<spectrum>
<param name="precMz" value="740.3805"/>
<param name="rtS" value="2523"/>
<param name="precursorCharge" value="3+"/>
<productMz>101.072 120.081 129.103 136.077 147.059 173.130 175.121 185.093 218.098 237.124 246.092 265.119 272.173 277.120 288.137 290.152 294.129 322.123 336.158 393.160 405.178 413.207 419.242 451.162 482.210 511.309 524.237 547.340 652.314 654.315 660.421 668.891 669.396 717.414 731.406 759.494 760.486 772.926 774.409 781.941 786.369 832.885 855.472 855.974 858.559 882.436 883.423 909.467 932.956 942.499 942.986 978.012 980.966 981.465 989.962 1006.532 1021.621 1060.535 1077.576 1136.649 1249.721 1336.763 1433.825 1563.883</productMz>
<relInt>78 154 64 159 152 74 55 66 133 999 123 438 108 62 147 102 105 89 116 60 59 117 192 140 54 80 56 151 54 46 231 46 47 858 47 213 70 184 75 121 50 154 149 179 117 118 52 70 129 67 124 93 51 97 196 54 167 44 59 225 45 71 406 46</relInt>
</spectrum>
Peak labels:
120.08 → F immonium
136.08 → Y immonium
175.12 → y1
185.09 → int(PS)
218.10 → int(AC[Propionamide]-CO)
237.12 → a2
246.09 → int(AC[Propionamide])
265.12 → b2
272.17 → y2
277.12 → int(FE)
294.13 → int(C[Propionamide]F-CO)
322.12 → int(C[Propionamide]F)
336.16 → b3
393.16 → int(AC[Propionamide]F)
413.21 → int(PSID)
419.24 → y3
511.31 → y8++
547.34 → y4
660.42 → y5
668.89 → y11++
669.40 → y11++ 13C
717.41 → y12++
759.49 → y6
772.93 → y13-H2O++
781.94 → y13++
855.47 → y14++
855.97 → y14++ 13C
858.56 → y7
942.50 → y15++
978.01 → y16++
1021.62 → y8
1136.65 → y9
1249.72 → y10
1336.76 → y11
1433.83 → y12
Interpretation: TYAC[Propionamide]FEPSIDYVVLKFPR
Assignment confidence: very high, 99%
Modifications: propionamide on C4; Precursor mass error: +2.9 ppm; Bond coverage: 16 of 17; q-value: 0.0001; Order taken from the database: T1-Y2

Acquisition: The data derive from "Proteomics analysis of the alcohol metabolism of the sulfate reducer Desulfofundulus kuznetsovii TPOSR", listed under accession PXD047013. Taxonomy: Desulfofundulus sp. TPOSR. Recorded for this sample: strain: TPOSR (DSM 110707); genome: GCF_011393055.1; material: cells; treatment: lactate (20 mM) as electron donor; time: mid-exponential phase. Digestion was done with trypsin. Note that the data were acquired on Orbitrap Exploris 480 with HCD fragmentation.